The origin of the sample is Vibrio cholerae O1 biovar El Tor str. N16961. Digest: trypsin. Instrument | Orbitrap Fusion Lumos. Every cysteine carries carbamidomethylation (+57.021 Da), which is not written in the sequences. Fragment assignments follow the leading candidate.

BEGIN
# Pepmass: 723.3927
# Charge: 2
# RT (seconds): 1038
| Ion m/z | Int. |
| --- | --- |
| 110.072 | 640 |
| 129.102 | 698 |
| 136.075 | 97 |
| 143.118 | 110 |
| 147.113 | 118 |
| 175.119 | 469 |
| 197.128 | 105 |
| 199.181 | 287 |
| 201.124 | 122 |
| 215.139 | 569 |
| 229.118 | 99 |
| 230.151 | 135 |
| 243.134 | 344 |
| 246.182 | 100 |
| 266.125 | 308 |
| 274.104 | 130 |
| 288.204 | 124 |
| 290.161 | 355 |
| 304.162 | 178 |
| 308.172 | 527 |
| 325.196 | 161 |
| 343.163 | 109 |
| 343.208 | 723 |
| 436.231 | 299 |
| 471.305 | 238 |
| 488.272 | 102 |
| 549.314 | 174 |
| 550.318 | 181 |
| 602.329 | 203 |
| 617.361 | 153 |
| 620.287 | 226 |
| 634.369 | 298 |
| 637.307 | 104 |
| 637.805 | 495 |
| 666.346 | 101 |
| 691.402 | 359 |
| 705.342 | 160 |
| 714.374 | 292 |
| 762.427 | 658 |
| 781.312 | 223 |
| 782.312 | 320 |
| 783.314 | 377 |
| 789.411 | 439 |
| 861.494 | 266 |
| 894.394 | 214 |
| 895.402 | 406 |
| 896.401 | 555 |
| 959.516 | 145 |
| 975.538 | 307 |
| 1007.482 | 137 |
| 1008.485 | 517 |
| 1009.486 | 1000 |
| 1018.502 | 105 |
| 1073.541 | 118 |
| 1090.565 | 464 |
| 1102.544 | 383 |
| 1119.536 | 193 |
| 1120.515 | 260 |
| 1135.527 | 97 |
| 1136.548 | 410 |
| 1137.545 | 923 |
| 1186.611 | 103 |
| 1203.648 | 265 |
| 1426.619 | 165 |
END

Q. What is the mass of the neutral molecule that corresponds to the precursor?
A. The calculation (m/z − 1.00728) × 2 returns 1444.771 Da.

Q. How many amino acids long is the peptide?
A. 12 amino acid residues.

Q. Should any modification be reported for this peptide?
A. None.

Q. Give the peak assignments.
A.
136.075 imm Y
175.119 y1
215.139 a2
243.134 b2
325.196 y3-H2O
343.163 internal-LDN
343.208 y3
471.305 y4
488.272 y8++
602.329 y10++
634.369 y5
666.346 b6-H2O
762.427 y6
861.494 y7
975.538 y8
1073.541 y9-NH3
1090.565 y9
1203.648 y10

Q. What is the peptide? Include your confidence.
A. ELLDNVQYKPAR, probability 0.99
Further peaks fit a co-eluting peptide: GLHQLITSCEER (2+), giving y2 304.162, b3 308.172, b4 436.231, b5 549.314, y6 781.312, y7 894.394, y8 1007.482